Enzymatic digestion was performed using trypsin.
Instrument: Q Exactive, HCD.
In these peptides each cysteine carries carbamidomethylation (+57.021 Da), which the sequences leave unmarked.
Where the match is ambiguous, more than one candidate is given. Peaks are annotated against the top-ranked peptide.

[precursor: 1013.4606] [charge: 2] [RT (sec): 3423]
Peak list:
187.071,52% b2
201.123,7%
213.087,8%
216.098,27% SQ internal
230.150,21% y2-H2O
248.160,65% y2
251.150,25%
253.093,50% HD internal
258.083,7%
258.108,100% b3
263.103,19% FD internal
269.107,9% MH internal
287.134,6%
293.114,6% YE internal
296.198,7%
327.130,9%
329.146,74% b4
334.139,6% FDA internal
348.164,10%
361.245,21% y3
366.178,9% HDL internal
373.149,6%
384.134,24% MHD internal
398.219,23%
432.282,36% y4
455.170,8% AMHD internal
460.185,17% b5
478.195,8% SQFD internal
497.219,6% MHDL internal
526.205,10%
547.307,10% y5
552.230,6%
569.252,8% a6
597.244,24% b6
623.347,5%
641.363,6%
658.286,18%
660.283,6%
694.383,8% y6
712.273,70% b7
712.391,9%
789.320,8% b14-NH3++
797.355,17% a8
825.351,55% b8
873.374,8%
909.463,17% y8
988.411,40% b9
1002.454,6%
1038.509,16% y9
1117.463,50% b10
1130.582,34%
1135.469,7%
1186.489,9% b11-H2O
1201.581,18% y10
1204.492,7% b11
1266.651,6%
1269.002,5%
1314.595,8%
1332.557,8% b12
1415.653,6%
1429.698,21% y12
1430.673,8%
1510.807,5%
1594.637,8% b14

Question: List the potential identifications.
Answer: DAAAMHDLYESQFDALTK, probability 99%

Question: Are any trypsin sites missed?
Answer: No.

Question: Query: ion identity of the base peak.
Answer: m/z 258.108, ion b3, the first 3 residues (DAA), charge 1+.